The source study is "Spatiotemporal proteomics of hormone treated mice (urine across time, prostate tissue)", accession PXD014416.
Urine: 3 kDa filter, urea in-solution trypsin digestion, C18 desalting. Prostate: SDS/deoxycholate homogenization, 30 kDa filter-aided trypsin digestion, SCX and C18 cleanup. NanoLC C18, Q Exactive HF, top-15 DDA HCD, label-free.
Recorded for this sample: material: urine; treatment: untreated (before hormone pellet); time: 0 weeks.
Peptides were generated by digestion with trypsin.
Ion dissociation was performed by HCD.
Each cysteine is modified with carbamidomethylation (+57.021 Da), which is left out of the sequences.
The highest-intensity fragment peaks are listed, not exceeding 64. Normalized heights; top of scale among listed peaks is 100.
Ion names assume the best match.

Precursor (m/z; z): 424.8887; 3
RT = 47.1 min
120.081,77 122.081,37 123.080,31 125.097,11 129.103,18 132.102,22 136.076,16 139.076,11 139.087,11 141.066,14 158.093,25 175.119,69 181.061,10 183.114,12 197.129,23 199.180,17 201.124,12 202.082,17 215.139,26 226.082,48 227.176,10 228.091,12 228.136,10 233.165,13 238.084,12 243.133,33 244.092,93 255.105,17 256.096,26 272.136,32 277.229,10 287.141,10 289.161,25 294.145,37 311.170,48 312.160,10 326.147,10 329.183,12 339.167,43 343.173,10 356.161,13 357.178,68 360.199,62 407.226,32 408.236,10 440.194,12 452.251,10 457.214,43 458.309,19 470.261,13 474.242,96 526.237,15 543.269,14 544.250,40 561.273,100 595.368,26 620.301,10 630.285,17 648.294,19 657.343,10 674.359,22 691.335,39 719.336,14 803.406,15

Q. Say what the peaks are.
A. y1-NH3 at 158.09; y1 at 175.12; b2-H2O at 226.08; b2 at 244.09; y2-NH3 at 272.14; y2 at 289.16; a3 at 329.18; b3-H2O at 339.17; y3-NH3 at 343.17; b3 at 357.18; y3 at 360.20; b4-H2O at 452.25; y4-NH3 at 457.21; b4 at 470.26; y4 at 474.24; y7 at 803.41

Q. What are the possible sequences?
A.
  ENIIDLTNANR (99%)

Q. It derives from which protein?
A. Major urinary protein 20 (Mup20, Q5FW60), residues 165 to 175.